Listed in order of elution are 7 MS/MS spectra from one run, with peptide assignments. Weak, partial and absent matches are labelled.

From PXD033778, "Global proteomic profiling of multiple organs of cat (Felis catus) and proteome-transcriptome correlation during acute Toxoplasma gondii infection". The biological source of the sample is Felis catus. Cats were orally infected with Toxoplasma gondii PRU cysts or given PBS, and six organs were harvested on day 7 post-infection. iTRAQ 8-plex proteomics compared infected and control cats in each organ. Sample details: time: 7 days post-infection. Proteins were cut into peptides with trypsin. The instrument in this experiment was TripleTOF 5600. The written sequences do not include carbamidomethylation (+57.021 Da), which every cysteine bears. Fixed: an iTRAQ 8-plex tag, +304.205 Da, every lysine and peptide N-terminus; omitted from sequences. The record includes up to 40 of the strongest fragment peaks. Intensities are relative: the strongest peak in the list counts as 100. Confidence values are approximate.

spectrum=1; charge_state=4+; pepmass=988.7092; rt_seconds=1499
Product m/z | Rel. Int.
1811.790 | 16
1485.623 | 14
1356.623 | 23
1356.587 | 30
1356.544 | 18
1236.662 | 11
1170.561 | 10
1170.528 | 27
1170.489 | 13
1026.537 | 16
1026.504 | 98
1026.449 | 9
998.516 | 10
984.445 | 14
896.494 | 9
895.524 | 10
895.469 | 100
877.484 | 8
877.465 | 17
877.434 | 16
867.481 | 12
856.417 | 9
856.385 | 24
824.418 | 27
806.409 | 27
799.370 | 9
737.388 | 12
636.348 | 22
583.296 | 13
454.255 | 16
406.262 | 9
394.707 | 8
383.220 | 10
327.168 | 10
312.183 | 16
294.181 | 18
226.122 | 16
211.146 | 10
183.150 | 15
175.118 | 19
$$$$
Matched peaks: y1 (175.118), internal PL-CO (183.150), internal PL (211.146), y2 (312.183), internal PQT (327.168), y3 (383.220), b1 (406.262), y4 (454.255), y5 (583.296), b3 (636.348), b4 (737.388), y7 (799.370), b5-H2O (806.409), b5 (824.418), y8 (856.385), b6-H2O (877.465), b6 (895.469), y9 (984.445), a7 (998.516), y19-H2O^2 (1026.449), b7 (1026.504), y11 (1170.528), b9 (1236.662), y13 (1356.587), y14 (1485.623), y17 (1811.790)
Rank 1: TTETSAMPLTTGQTSAEEPQTEGEGEQGSEEAAHR
Estimated probability: 99%

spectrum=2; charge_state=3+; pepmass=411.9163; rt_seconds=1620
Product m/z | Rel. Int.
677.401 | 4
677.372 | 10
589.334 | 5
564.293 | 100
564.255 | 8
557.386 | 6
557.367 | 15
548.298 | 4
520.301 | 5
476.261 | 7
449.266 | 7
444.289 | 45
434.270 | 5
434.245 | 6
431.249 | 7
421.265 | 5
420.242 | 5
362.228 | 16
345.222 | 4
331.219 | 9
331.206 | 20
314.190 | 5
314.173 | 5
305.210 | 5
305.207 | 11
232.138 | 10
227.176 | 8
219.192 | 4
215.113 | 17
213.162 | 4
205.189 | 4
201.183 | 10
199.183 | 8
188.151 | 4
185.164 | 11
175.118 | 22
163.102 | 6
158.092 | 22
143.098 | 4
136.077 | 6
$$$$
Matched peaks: y1-NH3 (158.092), y1 (175.118), y2-NH3 (215.113), internal II (227.176), y2 (232.138), tag ion (305.210), y3 (331.206), b1 (362.228), a2 (421.265), b2-H2O (431.249), y4 (444.289), b2 (449.266), y5 (557.367), b3 (564.293), b4 (677.372)
Rank 1: GSDIIIVGR
Estimated probability: 99%

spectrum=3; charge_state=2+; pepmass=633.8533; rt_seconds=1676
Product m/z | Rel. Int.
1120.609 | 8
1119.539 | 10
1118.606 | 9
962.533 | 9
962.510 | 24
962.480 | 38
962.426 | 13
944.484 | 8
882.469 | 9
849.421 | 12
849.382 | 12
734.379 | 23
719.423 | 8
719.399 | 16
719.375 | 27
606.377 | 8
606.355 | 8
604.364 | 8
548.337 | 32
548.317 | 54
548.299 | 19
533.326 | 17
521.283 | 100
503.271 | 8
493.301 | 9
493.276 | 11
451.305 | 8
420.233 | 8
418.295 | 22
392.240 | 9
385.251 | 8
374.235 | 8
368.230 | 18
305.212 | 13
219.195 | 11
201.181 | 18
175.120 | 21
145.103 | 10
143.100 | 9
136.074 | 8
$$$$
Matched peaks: Y immonium (136.074), y1 (175.120), tag ion (305.212), y3-NH3 (368.230), y3 (385.251), b1 (418.295), b2 (533.326), y4 (548.317), b3 (604.364), b4 (719.399), y6 (734.379), y7 (849.421), b5 (882.469)
Rank 1: LDADYPLR
Estimated probability: 99%

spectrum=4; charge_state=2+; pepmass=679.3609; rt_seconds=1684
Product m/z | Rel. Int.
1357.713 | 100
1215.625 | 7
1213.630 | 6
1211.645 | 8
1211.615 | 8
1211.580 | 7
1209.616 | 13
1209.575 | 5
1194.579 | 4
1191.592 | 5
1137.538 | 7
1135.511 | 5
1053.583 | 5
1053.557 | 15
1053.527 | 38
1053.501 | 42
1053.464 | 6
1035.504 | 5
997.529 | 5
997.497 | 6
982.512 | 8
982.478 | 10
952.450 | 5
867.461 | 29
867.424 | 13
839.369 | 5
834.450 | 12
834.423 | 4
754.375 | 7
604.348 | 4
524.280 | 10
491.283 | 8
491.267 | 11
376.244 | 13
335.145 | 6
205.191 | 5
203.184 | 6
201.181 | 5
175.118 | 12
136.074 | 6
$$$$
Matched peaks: y1 (175.118), y2 (335.145), y6 (839.369), y7 (952.450), p (1357.713)
Rank 1: TIVEFECR
Estimated probability: 85%

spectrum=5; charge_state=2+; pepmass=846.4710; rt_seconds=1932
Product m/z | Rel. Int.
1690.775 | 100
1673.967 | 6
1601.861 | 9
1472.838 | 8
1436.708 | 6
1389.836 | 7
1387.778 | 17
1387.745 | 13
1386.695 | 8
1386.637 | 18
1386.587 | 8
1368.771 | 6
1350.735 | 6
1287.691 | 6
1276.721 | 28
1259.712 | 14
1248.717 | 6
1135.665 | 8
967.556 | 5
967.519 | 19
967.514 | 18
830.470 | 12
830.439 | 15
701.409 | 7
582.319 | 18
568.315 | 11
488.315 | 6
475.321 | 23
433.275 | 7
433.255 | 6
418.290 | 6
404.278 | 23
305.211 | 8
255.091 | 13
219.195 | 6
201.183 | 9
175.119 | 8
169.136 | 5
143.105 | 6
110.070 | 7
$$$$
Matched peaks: y1 (175.119), tag ion (305.211), b1 (433.275), y4 (488.315), y13 (1259.712), b11-H2O (1287.691), b12-NH3 (1387.745)
Rank 1: QAGASVSAVETVIR
Estimated probability: 60%

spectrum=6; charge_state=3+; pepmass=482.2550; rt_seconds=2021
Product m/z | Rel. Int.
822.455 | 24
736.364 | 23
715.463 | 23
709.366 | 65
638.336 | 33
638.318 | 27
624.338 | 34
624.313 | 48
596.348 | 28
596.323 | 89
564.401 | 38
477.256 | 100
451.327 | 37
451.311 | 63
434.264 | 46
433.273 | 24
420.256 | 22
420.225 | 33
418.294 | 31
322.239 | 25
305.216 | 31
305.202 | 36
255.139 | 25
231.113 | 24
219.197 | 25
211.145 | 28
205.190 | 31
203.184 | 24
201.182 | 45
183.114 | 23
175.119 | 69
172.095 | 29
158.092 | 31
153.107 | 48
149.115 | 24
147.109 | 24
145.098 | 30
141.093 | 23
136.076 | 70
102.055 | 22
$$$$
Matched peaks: E immonium (102.055), Y immonium (136.076), y1-NH3 (158.092), y1 (175.119), b1 (433.273), b2 (596.323), y6 (736.364)
Rank 1: QYIEFVADR
Estimated probability: 70%

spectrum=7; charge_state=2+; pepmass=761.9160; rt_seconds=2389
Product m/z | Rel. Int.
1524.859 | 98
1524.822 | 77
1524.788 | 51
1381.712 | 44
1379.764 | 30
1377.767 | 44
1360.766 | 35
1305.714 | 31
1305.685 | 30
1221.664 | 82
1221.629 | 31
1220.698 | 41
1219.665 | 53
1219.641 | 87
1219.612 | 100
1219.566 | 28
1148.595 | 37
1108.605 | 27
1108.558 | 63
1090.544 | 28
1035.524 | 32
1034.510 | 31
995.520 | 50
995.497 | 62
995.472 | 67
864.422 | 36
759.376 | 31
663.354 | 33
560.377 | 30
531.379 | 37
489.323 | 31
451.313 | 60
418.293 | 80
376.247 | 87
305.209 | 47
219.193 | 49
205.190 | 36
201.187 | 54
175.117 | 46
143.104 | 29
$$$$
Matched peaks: y1 (175.117), b1 (376.247), b3 (560.377), y7 (864.422), y9 (1034.510)
Rank 1: ALAVMGCEVLR
Estimated probability: 90%